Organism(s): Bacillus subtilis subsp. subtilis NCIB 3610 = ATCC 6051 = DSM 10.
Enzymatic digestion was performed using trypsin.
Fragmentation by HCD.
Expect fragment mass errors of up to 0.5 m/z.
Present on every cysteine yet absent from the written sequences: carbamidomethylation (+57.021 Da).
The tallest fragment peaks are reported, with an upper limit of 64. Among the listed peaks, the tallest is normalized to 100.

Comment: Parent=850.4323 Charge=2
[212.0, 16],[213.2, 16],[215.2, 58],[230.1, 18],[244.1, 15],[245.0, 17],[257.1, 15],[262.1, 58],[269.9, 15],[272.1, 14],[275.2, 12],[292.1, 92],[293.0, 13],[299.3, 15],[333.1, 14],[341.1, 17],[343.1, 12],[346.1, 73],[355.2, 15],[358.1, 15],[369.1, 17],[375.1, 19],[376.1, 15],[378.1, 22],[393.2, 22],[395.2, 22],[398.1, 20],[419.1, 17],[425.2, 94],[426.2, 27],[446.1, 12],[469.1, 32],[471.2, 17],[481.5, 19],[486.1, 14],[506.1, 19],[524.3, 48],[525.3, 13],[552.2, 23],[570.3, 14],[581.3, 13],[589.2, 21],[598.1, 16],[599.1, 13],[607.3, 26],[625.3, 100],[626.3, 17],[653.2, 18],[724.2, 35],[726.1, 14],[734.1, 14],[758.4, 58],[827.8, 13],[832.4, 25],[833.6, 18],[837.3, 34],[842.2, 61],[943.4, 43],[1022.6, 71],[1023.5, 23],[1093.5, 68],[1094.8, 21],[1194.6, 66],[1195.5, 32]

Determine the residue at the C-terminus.
Lysine (K)

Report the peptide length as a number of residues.
Its length is 15 residues.

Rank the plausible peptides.
1) DVYQTAGQLVTVYDK 99%

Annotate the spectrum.
625.3 y5 | 425.2 y3 | 1022.6 y9 | 1093.5 y10 | 1194.6 y11 | 262.1 y2 | 215.2 b2 | 524.3 y4 | 724.2 y6 | 837.3 y7 | 1195.5 y11 isotope | 426.2 y3 isotope | 607.3 b5 | 1023.5 y9 isotope | 378.1 b3 | 589.2 b5-18 | 506.1 b4 | 626.3 y5 isotope | 245.0 y2-17 | 598.1 y11^2 | 244.1 y2-18 | 525.3 y4 isotope